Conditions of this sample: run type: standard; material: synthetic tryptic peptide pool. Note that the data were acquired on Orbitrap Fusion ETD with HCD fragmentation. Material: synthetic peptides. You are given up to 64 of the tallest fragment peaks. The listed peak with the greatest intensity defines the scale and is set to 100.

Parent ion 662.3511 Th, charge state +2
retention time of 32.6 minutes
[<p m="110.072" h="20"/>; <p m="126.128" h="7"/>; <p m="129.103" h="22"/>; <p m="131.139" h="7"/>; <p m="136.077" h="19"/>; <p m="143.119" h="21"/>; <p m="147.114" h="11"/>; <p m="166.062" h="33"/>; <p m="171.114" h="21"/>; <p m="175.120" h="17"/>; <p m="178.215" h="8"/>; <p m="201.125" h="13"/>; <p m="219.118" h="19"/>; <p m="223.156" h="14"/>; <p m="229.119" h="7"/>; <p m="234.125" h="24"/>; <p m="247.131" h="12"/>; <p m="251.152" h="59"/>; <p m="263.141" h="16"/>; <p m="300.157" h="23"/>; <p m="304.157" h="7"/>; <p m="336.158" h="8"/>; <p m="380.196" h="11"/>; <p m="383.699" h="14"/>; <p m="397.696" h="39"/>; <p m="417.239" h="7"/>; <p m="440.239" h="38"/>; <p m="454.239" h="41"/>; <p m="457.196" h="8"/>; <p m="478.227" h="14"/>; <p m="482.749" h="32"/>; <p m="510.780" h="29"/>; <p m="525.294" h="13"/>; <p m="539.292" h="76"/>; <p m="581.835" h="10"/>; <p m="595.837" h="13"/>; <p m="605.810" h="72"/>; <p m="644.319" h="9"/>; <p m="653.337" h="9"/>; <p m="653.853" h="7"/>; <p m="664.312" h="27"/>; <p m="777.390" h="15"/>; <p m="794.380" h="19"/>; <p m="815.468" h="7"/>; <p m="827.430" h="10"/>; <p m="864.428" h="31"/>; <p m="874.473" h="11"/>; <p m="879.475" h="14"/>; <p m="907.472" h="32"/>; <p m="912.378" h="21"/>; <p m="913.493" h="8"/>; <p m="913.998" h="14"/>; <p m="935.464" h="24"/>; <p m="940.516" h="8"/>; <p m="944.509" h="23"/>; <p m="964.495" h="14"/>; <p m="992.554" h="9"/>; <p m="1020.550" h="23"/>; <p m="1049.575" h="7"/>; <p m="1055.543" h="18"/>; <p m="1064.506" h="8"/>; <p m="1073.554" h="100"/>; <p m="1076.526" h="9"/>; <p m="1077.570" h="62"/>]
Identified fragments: 110.07 H immonium, 143.12 internal LG-CO, 171.11 internal LG, 223.16 a2, 229.12 y2-H2O, 247.13 y2, 251.15 b2, 304.16 y3, 380.20 b3, 397.70 b6 2+, 417.24 y4, 454.24 b7 2+, 510.78 b8 2+, 539.29 b9 2+, 595.84 b10 2+, 605.81 y10 2+, 794.38 b6, 815.47 y7, 879.48 a7, 907.47 b7, 944.51 y8, 992.55 a8, 1020.55 b8, 1049.58 a9, 1055.54 y9-H2O, 1073.55 y9, 1077.57 b9
Peptide matches:
1. IHEEREILGLD, 99%
Molecular formula: C57H94N16O20
Calculated monoisotopic mass: 1322.6830 Da
Intensity explained: 57%
Bond coverage: 9 of 10